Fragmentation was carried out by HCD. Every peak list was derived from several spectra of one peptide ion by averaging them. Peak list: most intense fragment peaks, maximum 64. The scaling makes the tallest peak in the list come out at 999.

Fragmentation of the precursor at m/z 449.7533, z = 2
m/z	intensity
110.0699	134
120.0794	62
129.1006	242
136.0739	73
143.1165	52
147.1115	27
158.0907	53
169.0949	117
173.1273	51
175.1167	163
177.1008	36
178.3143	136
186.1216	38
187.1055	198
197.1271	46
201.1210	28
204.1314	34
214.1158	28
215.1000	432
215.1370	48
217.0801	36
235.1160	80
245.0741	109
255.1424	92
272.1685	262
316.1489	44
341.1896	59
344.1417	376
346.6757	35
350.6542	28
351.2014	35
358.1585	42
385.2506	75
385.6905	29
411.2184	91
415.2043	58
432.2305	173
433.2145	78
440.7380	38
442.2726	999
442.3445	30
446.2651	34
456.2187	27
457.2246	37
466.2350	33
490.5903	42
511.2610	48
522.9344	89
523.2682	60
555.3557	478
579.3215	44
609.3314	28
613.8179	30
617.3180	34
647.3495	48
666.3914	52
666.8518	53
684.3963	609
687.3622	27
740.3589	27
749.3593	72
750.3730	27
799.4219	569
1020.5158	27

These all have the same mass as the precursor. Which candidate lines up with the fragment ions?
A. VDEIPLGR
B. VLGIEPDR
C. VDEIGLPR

Candidate C, VDEIGLPR.

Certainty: confident, 99%
Assigned peaks: 175.1167 [y1], 272.1685 [y2], 385.2506 [y3], 442.2726 [y4], 555.3557 [y5], 684.3963 [y6], 799.4219 [y7], 215.1000 [b2], 344.1417 [b3], 457.2246 [b4], 158.0907 [y1-NH3], 255.1424 [y2-NH3], 666.3914 [y6-H2O], 187.1055 [a2], 316.1489 [a3], 217.0801 [internal-DE-CO], 245.0741 [internal-DE], 358.1585 [internal-DEI]